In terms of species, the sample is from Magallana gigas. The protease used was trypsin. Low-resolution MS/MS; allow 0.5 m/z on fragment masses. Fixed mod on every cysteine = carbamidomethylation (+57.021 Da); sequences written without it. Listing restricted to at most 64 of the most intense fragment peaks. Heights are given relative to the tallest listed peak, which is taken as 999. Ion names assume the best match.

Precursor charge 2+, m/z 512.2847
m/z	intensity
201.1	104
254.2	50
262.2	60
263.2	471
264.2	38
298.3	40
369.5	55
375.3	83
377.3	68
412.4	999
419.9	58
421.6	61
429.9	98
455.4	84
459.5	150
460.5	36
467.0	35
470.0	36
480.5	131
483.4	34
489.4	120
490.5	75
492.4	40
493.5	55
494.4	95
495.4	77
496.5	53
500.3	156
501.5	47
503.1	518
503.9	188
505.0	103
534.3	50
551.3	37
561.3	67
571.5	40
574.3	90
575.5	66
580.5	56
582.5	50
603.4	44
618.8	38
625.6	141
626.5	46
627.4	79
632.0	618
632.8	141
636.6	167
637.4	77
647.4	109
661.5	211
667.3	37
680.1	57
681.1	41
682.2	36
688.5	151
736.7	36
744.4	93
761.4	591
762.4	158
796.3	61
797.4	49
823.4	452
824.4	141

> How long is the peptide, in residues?
Length: 9 residues.

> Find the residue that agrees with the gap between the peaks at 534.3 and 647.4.
The two peaks differ by 113.1; this matches leucine or isoleucine (L/I), residue mass 113.1.

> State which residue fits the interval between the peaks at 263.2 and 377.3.
The match is asparagine (N): gap 114.1, residue mass 114.0.

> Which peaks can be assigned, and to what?
  412.4 y(7)++
  761.4 b(7)
  503.1 prec-H2O++
  263.2 y(2)
  823.4 y(7)
  762.4 b(7) isotope
  824.4 y(7) isotope
  647.4 b(6)
  201.1 b(2)
  429.9 b(8)++
  744.4 b(7)-NH3
  627.4 y(5)
  377.3 y(3)
  534.3 b(5)

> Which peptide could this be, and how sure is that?
LSPVHLNPF, very high

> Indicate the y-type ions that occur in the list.
y2, y3, y5 and y7.

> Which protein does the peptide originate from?
Vacuolar protein sorting-associated protein 33A (A0A8W8JS60), residues 602 to 610.